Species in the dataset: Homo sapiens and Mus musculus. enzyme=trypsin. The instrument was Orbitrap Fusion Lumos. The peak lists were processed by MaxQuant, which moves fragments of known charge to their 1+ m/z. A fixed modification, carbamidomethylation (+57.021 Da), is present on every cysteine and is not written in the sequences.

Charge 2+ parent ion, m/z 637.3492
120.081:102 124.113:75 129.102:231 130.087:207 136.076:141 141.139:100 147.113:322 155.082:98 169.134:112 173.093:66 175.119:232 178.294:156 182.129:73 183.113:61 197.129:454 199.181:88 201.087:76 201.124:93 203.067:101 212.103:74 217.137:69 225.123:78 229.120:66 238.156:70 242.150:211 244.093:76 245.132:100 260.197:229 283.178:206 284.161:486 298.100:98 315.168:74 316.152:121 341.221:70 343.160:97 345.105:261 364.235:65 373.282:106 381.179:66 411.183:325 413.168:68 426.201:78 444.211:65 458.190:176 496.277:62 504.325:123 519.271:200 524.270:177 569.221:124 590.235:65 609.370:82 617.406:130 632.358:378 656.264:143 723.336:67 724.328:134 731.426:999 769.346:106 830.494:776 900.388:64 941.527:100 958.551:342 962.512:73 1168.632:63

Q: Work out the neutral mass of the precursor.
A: M = (m/z − 1.00728) × 2 = 1272.684 Da.

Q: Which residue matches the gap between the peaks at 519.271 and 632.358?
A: gap=113.087; residue=leucine or isoleucine (L/I); residue mass=113.084

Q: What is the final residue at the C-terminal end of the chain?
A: Arginine, R.

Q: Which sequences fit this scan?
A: SDLQVVLCAIR [99%]

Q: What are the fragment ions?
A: 175.119 y1+, 203.067 b2+, 316.152 b3+, 341.221 int(LQV), 426.201 b4-H2O+, 444.211 b4+, 519.271 y4+, 632.358 y5+, 731.426 y6+, 830.494 y7+, 941.527 y8-NH3+, 958.551 y8+

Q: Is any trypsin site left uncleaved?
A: No, none.

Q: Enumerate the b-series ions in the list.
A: b2, b3 and b4.